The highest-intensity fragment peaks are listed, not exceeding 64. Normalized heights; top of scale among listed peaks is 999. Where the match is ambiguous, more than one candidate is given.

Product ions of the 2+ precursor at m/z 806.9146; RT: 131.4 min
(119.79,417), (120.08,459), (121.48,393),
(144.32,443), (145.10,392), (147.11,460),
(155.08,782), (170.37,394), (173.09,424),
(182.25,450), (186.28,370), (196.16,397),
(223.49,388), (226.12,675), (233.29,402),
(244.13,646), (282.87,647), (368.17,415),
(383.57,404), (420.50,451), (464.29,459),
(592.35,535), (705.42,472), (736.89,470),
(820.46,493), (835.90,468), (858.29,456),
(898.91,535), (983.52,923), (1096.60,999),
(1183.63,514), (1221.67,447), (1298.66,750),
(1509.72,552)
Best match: ATAADSLYDLQGFLK (prob. 99%)
Modified residues: none
Elemental formula: C73H113N17O24
Theoretical neutral mass: 1611.8144 Da
Error: +0.1 ppm
Explained intensity: 51%
From protein: DENN domain containing 4C (DENND4C, A0A671YX40)
Position in protein: 592-606
Residues whose order the peaks leave open: A1-T2, G12-L14
What each peak is: {"y(9)": 1096.60, "y(8)": 983.52, "b(2)-H2O": 155.08, "y(11)": 1298.66, "b(3)-H2O": 226.12, "b(3)": 244.13, "y(5)": 592.35, "y(10)": 1183.63, "y(7)": 820.46, "y(6)": 705.42, "y(1)": 147.11, "y(4)": 464.29, "F immonium": 120.08, "b(2)": 173.09, "a(2)": 145.10}

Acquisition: Material from Sparus aurata was analysed. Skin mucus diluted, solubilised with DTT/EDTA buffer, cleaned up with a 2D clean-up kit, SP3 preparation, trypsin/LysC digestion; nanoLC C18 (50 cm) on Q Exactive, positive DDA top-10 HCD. Recorded for this sample: material: skin mucus; treatment: hypoxia. Enzymatic digestion was performed using trypsin. Spectrometer: Q Exactive.